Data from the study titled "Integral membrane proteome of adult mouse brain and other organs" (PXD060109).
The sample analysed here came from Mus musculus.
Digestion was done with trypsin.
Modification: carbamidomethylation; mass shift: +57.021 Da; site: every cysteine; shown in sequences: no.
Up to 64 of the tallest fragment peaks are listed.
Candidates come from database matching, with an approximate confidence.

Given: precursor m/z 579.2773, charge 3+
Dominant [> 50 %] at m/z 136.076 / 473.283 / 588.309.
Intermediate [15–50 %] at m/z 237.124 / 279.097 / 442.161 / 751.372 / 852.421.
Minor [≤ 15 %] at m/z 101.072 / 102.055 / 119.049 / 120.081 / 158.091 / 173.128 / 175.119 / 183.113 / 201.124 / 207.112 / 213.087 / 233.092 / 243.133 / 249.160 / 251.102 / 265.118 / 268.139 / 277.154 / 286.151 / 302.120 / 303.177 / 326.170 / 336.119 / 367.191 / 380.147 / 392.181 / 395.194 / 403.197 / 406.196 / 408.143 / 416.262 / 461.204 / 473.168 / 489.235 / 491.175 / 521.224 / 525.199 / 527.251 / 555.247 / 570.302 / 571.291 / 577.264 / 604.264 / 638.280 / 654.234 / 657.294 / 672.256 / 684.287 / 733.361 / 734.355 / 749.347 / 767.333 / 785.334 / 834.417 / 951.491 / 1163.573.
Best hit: YDYIETVTYDGIQR - confident, 99%
Theoretical neutral mass: 1734.8101 Da; Error: -0.0 ppm; Bond coverage: 12 of 13; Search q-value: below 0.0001; Taxon: Mus musculus
Fragment assignments:
m/z 101.072: Imm-Q
m/z 102.055: Imm-E
m/z 136.076: Imm-Y
m/z 158.091: y(1)-NH3
m/z 173.128: internal TV-CO
m/z 175.119: y(1)
m/z 183.113: internal TV-H2O
m/z 201.124: internal TV
m/z 237.124: internal TY-CO
m/z 243.133: internal IE
m/z 249.160: internal YI-CO
m/z 251.102: a(2)
m/z 265.118: internal TY
m/z 277.154: internal YI
m/z 279.097: b(2)
m/z 286.151: y(2)-NH3
m/z 303.177: y(2)
m/z 336.119: internal YDG
m/z 380.147: internal TYD
m/z 392.181: internal DYI
m/z 406.196: internal YIE
m/z 416.262: y(3)
m/z 442.161: b(3)
m/z 473.283: y(4)
m/z 521.224: internal DYIE
m/z 527.251: a(4)
m/z 555.247: b(4)
m/z 570.302: y(5)-H2O
m/z 588.309: y(5)
m/z 684.287: b(5)
m/z 733.361: y(6)-H2O
m/z 751.372: y(6)
m/z 785.334: b(6)
m/z 834.417: y(7)-H2O
m/z 852.421: y(7)
m/z 951.491: y(8)
m/z 1163.573: y(10)-H2O